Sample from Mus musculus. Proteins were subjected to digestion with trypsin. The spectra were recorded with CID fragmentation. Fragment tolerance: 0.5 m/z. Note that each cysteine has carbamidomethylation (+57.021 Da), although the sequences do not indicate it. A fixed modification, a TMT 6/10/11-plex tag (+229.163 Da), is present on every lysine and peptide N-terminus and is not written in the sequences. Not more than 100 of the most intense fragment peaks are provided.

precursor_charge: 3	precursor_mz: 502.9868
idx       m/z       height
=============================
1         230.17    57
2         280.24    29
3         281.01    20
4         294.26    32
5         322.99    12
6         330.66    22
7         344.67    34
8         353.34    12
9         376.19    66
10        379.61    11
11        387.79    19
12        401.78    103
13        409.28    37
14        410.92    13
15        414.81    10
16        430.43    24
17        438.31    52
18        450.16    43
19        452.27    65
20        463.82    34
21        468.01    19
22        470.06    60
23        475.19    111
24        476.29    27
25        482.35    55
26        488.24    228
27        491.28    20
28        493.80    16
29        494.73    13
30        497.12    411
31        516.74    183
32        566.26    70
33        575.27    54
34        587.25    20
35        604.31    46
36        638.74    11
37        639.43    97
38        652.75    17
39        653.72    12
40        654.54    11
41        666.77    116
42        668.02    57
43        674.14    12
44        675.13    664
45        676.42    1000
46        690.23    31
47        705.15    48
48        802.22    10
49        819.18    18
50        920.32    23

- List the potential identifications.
  * KTNTEVK 0.99

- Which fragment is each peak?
  - 497.12: precursor-H2O+++
- 516.74: b5++
- 475.19: y2
- 401.78: b3++ or y5-NH3++
- 566.26: b6++
- 376.19: y1
- 705.15: y4
- 604.31: y3
- 476.29: y2 isotope
- 920.32: y6

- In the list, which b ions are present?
  b5 and b6.

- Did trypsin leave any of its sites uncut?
  Number missed: 1, directly after K1.